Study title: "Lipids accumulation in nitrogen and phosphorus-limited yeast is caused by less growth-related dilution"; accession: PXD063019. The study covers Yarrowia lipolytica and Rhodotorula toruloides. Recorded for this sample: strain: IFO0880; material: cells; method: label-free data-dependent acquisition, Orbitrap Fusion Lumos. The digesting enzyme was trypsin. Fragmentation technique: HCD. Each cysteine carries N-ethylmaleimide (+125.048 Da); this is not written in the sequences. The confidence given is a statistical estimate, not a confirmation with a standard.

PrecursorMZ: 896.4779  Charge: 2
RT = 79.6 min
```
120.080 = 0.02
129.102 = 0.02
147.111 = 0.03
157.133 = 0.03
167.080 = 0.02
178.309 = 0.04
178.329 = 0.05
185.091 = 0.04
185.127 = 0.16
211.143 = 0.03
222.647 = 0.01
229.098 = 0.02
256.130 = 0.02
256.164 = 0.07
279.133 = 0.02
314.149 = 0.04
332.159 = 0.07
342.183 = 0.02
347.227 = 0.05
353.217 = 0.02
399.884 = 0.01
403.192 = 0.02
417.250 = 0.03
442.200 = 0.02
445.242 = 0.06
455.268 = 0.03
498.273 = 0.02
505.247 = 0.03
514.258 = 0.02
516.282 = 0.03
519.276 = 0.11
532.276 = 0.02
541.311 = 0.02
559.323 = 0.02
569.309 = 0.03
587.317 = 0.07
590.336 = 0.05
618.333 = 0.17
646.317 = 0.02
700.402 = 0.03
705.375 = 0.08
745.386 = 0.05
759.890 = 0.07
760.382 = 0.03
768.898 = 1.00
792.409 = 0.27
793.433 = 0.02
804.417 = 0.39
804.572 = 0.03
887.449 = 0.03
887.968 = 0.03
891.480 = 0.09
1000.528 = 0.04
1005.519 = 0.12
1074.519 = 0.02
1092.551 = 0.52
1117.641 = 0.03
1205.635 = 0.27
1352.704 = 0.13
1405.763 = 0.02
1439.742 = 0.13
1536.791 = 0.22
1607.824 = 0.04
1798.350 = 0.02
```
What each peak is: 147.11 is y1, 347.23 is y3, 519.28 is y5, 705.38 is y7, 792.41 is y8, 891.48 is y9, 1005.52 is y10, 1092.55 is y11, 1205.64 is y12, 1352.70 is y13, 1439.74 is y14, 1536.79 is y15, 768.90 is y15^2, 1607.82 is y16, 804.42 is y16^2, 185.13 is b2, 256.16 is b3, 353.22 is b4, 587.32 is b6, 700.40 is b7, 129.10 is y1-H2O, 759.89 is y15-H2O^2, 760.38 is y15-NH3^2, 569.31 is b6-H2O, 157.13 is a2, 559.32 is a6, 887.97 is p-NH3^2, 167.08 is int PS-H2O, 185.09 is int PS, 256.13 is int APS, 314.15 is int PSF-H2O, 332.16 is int PSF, 445.24 is int PSFL, 532.28 is int PSFLS, 646.32 is int PSFLSN, 120.08 is Imm-F
Proposed peptides:
- IAAPSFLSNVSSVGDSLK (secure, 99%)
Chemical formula: C79H130N20O27 | Calculated mass: 1790.9414 Da | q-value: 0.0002